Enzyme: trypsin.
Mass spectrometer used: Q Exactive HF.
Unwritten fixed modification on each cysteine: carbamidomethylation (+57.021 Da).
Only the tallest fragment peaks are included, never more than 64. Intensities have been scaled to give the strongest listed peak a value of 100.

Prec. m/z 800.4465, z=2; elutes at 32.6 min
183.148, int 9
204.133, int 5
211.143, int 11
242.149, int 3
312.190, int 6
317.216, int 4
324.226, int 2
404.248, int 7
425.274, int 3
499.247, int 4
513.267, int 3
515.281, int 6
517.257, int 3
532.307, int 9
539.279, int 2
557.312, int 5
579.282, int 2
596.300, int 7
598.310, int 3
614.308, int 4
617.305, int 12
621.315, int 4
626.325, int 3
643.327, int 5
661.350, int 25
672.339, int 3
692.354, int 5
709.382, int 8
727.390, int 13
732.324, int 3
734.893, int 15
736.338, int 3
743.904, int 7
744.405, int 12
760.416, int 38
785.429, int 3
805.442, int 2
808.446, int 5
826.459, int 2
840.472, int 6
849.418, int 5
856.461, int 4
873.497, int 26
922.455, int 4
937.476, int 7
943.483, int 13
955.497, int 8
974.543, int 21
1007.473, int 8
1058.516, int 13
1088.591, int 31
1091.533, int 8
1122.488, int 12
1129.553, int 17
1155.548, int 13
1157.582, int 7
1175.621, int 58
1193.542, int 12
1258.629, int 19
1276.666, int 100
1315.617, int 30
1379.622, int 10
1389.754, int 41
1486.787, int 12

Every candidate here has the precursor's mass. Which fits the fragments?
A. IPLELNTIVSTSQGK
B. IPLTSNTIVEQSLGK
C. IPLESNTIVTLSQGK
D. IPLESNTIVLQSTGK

Choose B, IPLTSNTIVEQSLGK. Ion types: b and y; matched: 7 for A, 19 for B, 8 for C and 7 for D.

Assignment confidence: 99%
Assignments: 1276.666 is y12, 1175.621 is y11, 1389.754 is y13, 760.416 is y7, 1088.591 is y10, 873.497 is y8, 661.350 is y6, 974.543 is y9, 734.893 is y14-H2O^2, 727.390 is b7, 1486.787 is y14, 744.405 is y14^2 M+1, 211.143 is b2, 183.148 is a2, 532.307 is y5, 709.382 is b7-H2O, 404.248 is y4, 743.904 is y14^2, 840.472 is b8, 515.281 is y5-NH3, 312.190 is internal-PLT, 204.133 is y2, 614.308 is internal-PLTSNT, 317.216 is y3, 513.267 is internal-PLTSN, 425.274 is b4, 324.226 is b3